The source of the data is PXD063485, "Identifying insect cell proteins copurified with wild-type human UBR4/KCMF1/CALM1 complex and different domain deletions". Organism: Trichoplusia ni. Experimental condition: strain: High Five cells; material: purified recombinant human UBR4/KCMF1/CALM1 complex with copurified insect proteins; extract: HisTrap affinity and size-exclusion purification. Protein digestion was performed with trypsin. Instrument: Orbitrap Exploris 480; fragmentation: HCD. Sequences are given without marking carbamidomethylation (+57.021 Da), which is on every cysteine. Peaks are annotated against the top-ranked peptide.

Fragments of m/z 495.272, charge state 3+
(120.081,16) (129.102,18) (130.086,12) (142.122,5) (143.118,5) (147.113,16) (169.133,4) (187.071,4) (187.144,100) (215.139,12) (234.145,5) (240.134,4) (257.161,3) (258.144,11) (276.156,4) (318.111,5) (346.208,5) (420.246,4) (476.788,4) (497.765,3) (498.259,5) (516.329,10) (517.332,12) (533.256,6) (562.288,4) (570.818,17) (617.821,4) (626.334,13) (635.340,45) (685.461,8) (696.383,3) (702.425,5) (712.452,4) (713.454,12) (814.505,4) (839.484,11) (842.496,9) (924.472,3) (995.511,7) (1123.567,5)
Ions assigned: {"y1 +K": 147.113, "y3 +AQ": 346.208, "y6 +RTV": 702.425, "y7 +H": 839.484, "y7++": 420.246, "y8++ +I": 476.788, "y10++ +GM": 570.818, "y11++ +E": 635.340, "b2 +TI": 215.139, "y1-H2O": 129.102, "y1-NH3": 130.086, "y2-H2O": 257.161, "y2-NH3": 258.144, "y11-H2O++": 626.334, "a2": 187.144, "internal-EG": 187.071, "internal-EGM": 318.111}
ID: TIEGMIHRTVAQK (very high, 99%)
PTMs: none
Calculated mass: 1482.7977 Da
Protein match: Titin homolog (LOC113500926, A0A7E5WB68)
Location: 1179-1191
Protein's organism: Trichoplusia ni
Neutral mass: 1482.794 Da
Order taken from the database: T1-I2, G4-M5, R8-V10, A11-Q12